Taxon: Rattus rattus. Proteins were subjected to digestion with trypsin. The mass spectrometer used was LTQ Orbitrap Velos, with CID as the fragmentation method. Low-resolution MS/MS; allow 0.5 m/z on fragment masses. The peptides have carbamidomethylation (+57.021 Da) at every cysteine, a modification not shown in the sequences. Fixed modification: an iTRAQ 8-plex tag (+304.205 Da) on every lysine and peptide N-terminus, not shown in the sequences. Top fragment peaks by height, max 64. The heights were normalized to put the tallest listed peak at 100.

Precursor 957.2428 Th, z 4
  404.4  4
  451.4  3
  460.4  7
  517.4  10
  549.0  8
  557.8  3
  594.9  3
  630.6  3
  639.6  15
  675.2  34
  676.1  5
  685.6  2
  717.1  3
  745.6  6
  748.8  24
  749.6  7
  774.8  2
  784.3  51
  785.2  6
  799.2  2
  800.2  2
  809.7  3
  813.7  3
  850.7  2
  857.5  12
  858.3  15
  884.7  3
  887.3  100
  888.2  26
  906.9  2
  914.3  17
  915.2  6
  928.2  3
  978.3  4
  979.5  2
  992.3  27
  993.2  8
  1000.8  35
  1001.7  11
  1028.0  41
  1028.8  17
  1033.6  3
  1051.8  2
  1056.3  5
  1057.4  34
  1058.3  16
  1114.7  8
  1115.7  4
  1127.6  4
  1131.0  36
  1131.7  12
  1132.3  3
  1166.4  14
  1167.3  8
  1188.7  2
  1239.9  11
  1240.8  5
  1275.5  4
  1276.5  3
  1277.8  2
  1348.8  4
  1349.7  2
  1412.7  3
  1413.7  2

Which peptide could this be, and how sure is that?
VLPAQATEYAFAFIQVPQDEDARTDAVDSVVR [0.99]

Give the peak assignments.
b1	404.4
y4	460.4
b2	517.4
y11(2+)	594.9
b9(2+)	639.6
b4	685.6
y7	745.6
b5	813.7
b13(2+)	857.5
b6	884.7
y16(2+)	887.3
b14(2+)	914.3
y18(2+)	1000.8
b16(2+)	1028.0
y19(2+)	1057.4
b8	1114.7
b8 13C	1115.7
y20(2+)	1131.0
y21(2+)	1166.4
y11	1188.7
y22(2+)	1239.9
b9	1277.8
b10	1348.8
b10 13C	1349.7

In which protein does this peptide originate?
Staphylococcal nuclease domain-containing protein 1 (Snd1, Q66X93, Rattus norvegicus), residues 787 to 818.

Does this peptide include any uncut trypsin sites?
It contains 1, located after R23.